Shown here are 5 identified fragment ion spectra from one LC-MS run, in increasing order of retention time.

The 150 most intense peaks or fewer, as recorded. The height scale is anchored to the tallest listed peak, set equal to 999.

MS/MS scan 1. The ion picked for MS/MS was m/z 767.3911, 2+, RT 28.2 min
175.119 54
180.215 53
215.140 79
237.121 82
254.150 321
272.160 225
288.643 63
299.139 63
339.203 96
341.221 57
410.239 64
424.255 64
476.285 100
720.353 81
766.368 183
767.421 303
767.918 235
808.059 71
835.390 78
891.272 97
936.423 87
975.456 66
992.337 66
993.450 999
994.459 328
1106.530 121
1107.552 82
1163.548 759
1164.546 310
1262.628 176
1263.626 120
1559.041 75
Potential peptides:
1. ASIVGIGTDEDSLTR	99%
Mods: none
Fragment matches: 175.119 -> y1 | 215.140 -> int. LT | 254.150 -> b3-H2O | 272.160 -> b3 | 410.239 -> b5-H2O | 476.285 -> y4 | 720.353 -> y6 | 835.390 -> y7 | 936.423 -> y8 | 975.456 -> y9-H2O | 993.450 -> y9 | 994.459 -> y9+i | 1106.530 -> y10 | 1163.548 -> y11 | 1164.546 -> y11+i | 1262.628 -> y12 | 1263.626 -> y12+i

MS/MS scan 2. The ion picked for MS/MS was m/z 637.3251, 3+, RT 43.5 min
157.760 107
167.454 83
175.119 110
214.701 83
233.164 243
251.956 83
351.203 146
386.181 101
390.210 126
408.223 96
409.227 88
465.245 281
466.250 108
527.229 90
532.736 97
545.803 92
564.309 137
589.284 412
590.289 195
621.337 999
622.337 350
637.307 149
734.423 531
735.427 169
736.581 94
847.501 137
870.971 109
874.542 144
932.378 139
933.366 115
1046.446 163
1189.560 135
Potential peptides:
1. AATNNFDESLLLGVGGFGK	90%
Mods: none
Fragment matches: 351.203 -> y3 | 390.210 -> y4-H2O | 408.223 -> y4 | 465.245 -> y5 | 466.250 -> y5+i | 564.309 -> y6 | 621.337 -> y7 | 622.337 -> y7+i | 734.423 -> y8 | 735.427 -> y8+i | 847.501 -> y9 | 932.378 -> b9-H2O | 933.366 -> b9-NH3 | 1046.446 -> b10-NH3

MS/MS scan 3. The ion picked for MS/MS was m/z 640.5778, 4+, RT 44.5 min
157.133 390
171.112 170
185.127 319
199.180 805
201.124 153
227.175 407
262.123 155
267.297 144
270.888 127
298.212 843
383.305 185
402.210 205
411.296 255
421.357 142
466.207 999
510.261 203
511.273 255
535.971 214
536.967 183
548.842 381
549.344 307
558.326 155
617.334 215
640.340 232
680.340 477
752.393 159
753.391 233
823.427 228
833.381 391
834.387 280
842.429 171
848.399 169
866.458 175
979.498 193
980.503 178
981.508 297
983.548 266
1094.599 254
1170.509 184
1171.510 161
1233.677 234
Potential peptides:
1. LIALLANGEFHSGEQLGETLGM(+15.99)SR	90%
Mods: oxidation on M22; From protein: Bifunctional ligase/repressor BirA (birA, P06709)
Fragment matches: 157.133 -> int. IA-CO | 171.112 -> int. LG | 185.127 -> int. IA | 199.180 -> a2 | 227.175 -> b2 | 298.212 -> b3 | 402.210 -> y4-CH4SO | 411.296 -> b4 | 466.207 -> y4 | 680.340 -> y6 | 848.399 -> y8-H2O

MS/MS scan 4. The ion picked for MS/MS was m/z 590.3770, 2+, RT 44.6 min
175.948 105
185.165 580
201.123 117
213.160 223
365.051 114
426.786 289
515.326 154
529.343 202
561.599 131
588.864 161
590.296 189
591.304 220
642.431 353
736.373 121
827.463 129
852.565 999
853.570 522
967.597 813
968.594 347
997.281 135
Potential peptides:
1. IVDPLLQILR	90%
Mods: none; From protein: Uncharacterized protein LOC107816181 isoform X1 (LOC107816181, A0A1S4C8C3)
Fragment matches: 185.165 -> a2 | 213.160 -> b2 | 426.786 -> y7^2 | 529.343 -> y4 | 642.431 -> y5 | 852.565 -> y7 | 853.570 -> y7+i | 967.597 -> y8 | 968.594 -> y8+i

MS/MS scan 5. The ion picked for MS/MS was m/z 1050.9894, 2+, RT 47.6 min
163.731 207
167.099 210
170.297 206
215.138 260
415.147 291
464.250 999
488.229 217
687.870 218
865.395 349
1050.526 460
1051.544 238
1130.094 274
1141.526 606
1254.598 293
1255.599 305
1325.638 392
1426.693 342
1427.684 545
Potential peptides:
1. SPDDFLTAIEFSAQDPYGK	90%
Mods: none
Fragment matches: 215.138 -> int. LT | 415.147 -> b4 | 464.250 -> y4 | 865.395 -> y8 | 1141.526 -> y10 | 1254.598 -> y11 | 1255.599 -> y11+i | 1325.638 -> y12 | 1426.693 -> y13 | 1427.684 -> y13+i

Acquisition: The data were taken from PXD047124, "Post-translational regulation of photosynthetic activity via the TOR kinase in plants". The sample material stems from Nicotiana benthamiana. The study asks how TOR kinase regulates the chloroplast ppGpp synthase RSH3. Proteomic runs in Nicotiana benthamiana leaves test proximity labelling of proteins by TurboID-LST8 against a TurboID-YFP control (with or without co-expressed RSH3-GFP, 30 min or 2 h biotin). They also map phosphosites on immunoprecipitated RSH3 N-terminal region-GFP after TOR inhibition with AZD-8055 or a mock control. Conditions of this sample: material: leaf; treatment: biotin labelling; extract: streptavidin enrichment of biotinylated proteins. Proteins were cut into peptides with trypsin. Mass spectrometer Q Exactive, fragmentation HCD.